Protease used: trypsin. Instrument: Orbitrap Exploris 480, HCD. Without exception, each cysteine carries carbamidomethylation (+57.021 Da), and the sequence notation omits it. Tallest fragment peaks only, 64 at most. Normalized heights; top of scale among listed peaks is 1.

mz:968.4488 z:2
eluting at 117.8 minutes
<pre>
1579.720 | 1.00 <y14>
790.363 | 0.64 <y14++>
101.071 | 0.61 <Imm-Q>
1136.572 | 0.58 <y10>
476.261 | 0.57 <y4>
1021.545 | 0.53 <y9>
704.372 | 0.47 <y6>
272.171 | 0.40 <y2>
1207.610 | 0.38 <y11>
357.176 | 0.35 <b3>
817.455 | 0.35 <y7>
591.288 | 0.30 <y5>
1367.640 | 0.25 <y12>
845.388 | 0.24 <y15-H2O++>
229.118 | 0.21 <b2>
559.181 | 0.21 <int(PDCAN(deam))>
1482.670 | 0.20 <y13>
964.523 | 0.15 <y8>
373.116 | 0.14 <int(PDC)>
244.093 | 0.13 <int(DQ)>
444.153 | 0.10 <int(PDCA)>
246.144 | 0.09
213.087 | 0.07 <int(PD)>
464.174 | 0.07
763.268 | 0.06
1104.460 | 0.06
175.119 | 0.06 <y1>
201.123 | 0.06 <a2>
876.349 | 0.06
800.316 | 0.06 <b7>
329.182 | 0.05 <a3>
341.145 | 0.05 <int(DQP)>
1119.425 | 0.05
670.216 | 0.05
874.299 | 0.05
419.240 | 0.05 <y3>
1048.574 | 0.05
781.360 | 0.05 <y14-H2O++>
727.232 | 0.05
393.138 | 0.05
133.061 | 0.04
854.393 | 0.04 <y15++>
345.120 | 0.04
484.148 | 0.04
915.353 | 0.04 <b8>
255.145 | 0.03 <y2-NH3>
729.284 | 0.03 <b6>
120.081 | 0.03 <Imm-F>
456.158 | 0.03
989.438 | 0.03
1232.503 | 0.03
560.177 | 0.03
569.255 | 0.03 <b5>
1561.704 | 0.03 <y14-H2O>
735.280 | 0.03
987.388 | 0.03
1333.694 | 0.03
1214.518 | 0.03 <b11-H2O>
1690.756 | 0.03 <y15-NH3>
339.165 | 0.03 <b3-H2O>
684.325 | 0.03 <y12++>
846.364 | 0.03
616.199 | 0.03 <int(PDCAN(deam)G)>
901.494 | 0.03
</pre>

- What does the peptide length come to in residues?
  It contains 17 residues.

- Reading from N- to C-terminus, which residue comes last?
  R (arginine).

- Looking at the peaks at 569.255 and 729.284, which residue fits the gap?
  The spacing of 160.029 matches cysteine (C) with carbamidomethylation, whose residue mass is 160.031.

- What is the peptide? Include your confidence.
    IDQPDCAN(deam)GFILDGFPR, probability 99%

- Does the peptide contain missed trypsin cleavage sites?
  It has none.

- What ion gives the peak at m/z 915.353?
  Peak m/z 915.353 -> b8: the first 8 residues (IDQPDCAN), charge 1+.

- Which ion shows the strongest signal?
  m/z 1579.720 is identified as y14, representing the last 14 residues (PDCANGFILDGFPR), charge 1+.

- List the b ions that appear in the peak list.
  b2, b3, b5, b6, b7 and b8.